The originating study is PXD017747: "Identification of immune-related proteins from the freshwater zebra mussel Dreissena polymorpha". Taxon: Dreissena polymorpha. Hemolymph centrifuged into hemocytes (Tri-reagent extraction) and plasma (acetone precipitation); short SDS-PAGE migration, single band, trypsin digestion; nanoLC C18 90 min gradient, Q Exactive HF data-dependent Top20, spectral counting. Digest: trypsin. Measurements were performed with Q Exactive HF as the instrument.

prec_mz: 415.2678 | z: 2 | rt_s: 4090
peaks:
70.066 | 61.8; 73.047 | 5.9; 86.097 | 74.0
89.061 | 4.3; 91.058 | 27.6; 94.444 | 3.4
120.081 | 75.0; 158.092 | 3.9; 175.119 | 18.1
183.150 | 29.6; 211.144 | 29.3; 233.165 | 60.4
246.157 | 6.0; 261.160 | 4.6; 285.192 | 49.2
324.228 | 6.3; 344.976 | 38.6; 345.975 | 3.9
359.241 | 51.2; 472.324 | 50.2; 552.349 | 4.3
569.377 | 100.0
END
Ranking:
- LFPLIAR (weak)
- IFPLLAR (weak)
Leucine and isoleucine cannot be told apart here.
Measured neutral mass: 828.521 Da
Annotated peaks under the best match:
m/z 70.066: immonium P
m/z 86.097: immonium L/I
m/z 120.081: immonium F
m/z 158.092: y1-NH3
m/z 175.119: y1
m/z 183.150: internal-PL-CO
m/z 211.144: internal-PL
m/z 233.165: a2
m/z 246.157: y2
m/z 261.160: b2
m/z 285.192: y5(2+)
m/z 324.228: internal-PLI
m/z 359.241: y3
m/z 472.324: y4
m/z 552.349: y5-NH3
m/z 569.377: y5